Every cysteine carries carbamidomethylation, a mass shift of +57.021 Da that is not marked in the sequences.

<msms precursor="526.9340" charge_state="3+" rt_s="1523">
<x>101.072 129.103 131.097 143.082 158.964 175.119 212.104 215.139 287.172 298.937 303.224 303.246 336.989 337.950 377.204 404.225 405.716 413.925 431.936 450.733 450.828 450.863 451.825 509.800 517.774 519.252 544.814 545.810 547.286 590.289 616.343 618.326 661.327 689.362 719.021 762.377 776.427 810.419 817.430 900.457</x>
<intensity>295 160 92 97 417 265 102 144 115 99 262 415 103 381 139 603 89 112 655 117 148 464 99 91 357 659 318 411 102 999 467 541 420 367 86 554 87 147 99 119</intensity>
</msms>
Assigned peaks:
ion	m/z
y1 +R	175.119
y4 +SAA	404.225
y5 +D	519.252
y6 +A	590.289
y7 +A	661.327
y8 +T	762.377
b3 +KGT	287.172
b5 +PY	547.286
b6 +A	618.326
b7 +A	689.362
b9-18	900.457
b9-18^2	450.733
internal AA	143.082
imm(Q)	101.072
Suggested sequence: KGTPYAAQTAADSAAR [firm]
Mods: none; Molecular formula: C66H107N21O24; Observed mass: 1577.780 Da; Residues the ladder does not order: K1-T3, P4-Y5, S13-A15

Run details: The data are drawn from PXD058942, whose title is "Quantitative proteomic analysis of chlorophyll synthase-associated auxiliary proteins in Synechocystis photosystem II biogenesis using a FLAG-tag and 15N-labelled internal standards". The sample derives from Synechocystis sp. PCC 6803. The study examines how chlorophyll synthase (ChlG) associates with Ycf39 and the high-light-inducible proteins HliC and HliD during photosystem II biogenesis in Synechocystis. FLAG-tagged ChlG complexes were pulled down from thylakoid membranes and quantified by mass spectrometry against 15N-labelled artificial protein standards. The deposited runs are two replicate pulldowns from the HliC knock-out strain after a shift to high light. The sample: strain: FLAG-ChlG/ΔchlG/ΔhliC; genotype: FLAG-tagged ChlG, chlG deletion, hliC knockout; material: thylakoid membranes; treatment: high light (300 µmol photons m-2 s-1); time: 2 h high light; medium: BG11; extract: anti-FLAG pulldown of FLAG-ChlG complexes. The protein sample was treated with trypsin for digestion. Source instrument: Q Exactive HF.